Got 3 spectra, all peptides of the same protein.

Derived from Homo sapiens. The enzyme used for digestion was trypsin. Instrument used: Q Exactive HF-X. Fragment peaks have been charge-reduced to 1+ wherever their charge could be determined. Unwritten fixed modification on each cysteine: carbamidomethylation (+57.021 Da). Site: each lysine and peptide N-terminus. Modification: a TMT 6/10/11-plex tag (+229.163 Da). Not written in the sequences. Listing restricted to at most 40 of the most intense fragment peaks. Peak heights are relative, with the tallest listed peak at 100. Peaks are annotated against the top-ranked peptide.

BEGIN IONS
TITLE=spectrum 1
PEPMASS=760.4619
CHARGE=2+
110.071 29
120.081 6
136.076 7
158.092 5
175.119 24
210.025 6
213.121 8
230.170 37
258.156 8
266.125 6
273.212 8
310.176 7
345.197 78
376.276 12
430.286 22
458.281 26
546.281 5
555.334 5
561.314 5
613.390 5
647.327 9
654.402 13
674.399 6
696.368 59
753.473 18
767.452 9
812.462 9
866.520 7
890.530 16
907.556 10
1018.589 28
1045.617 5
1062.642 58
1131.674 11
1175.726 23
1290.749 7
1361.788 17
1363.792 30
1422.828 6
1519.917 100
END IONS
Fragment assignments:
p 1519.917
b(1) 345.197
y(9) 1062.642
tag ion 230.170
Imm-H 110.071
b(7) 1018.589
b(2) 458.281
y(1) 175.119
y(10) 1175.726
a(2) 430.286
b(5) 753.473
b(6) 890.530
b(4) 654.402
b(8) 1131.674
y(6) 767.452
y(2)-H2O 258.156
y(7) 866.520
int(HQ) 266.125
int(PVVHQL) 674.399
int(PVVHQ) 561.314
y(1)-NH3 158.092
b(3) 555.334
y(9)-NH3 1045.617
Leading candidate: DIPVVHQLLTR
Estimated confidence: confident
Not ruled out: none in contention

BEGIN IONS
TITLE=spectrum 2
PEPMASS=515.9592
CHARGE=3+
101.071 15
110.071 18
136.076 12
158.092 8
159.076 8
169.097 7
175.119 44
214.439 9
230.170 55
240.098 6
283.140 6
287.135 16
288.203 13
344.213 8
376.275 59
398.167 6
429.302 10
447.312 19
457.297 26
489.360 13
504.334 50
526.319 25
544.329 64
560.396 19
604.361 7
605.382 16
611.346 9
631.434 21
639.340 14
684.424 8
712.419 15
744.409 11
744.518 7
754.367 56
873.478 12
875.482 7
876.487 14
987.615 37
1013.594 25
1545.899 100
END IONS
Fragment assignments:
b(4) 544.329
y(1) 376.275
tag ion 230.170
y(3) 504.334
b(3) 457.297
b(4)-H2O 526.319
y(2) 447.312
y(4) 605.382
b(6) 712.419
a(3) 429.302
a(6) 684.424
b(2) 344.213
int(PAND) 398.167
int(PAN) 283.140
Leading candidate: GGLSPANDTGAK
Estimated confidence: confident
Not ruled out: none in contention

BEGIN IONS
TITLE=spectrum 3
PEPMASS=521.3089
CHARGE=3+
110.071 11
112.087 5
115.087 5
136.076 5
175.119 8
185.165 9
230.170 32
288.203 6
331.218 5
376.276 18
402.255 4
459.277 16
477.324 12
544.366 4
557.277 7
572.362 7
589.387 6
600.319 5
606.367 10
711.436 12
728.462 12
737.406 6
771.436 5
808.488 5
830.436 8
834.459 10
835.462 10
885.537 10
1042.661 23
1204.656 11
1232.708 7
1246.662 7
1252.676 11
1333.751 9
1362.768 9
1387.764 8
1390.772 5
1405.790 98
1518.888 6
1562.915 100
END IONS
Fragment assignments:
tag ion 230.170
y(1) 376.276
b(3) 459.277
y(2) 477.324
b(5)-NH3 711.436
b(5) 728.462
y(5) isotope 835.462
y(5) 834.459
y(3) 606.367
b(4) 572.362
y(4) 737.406
b(1) 331.218
Imm-R-NH3 112.087
b(6)-NH3 808.488
b(2) 402.255
a(4) 544.366
Leading candidate: TAGLRPMETK
Estimated confidence: confident
Not ruled out: none in contention

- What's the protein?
  Glycylpeptide N-tetradecanoyltransferase 1 (NMT1, P30419).

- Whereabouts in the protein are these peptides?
  GGLSPANDTGAK (44-55), TAGLRPMETK (335-344), DIPVVHQLLTR (345-355).

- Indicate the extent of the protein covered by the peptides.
  In residues: 33 of 496, or 7%.